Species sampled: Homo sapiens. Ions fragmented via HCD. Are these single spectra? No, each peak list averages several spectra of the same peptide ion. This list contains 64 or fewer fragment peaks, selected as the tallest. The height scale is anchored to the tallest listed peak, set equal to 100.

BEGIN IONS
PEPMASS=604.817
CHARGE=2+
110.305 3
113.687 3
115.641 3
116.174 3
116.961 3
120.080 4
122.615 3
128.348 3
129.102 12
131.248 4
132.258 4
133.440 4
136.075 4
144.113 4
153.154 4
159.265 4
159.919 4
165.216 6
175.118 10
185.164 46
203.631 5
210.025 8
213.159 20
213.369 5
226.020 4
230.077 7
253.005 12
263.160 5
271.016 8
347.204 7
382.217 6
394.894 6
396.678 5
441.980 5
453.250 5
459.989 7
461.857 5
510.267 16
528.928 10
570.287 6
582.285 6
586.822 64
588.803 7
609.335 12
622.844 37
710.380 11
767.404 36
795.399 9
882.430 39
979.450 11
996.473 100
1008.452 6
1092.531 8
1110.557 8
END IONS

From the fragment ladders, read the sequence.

Neutral mass 1207.619 Da (precursor m/z 604.817, 2+).

y ions, from the C-terminus, starting at water plus a proton (19.018):
y1 175.118: +156.100 = R
y3 347.204: +172.086 = a gap that may be A + T (this step gives no order)
y4 510.267: +163.063 = Y
y5 609.335: +99.068 = V
y6 710.380: +101.045 = T
y7 767.404: +57.024 = G
y8 882.430: +115.026 = D
y9 996.473: +114.043 = N
MH+ - last y ion: 212.15 = a gap that may be L/I + V (this step gives no order)

That gives <212.15>NDGTVY<172.086>R; these steps do not settle the rest.

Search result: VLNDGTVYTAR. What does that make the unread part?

The gap of 212.15 is VL, calculated 212.152.
The gap of 172.086 is TA, calculated 172.085.
Whole peptide: calculated 1207.620 Da, measured 1207.619.

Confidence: almost certain
Peak annotations:
175.118,y1 +R
347.204,y3 +TA
510.267,y4 +Y
609.335,y5 +V
710.380,y6 +T
767.404,y7 +G
882.430,y8 +D
996.473,y9 +N
213.159,b2 +VL
979.450,y9-NH3
1092.531,y10-NH3
582.285,b6-H2O
185.164,a2
230.077,int. ND
136.075,immonium Y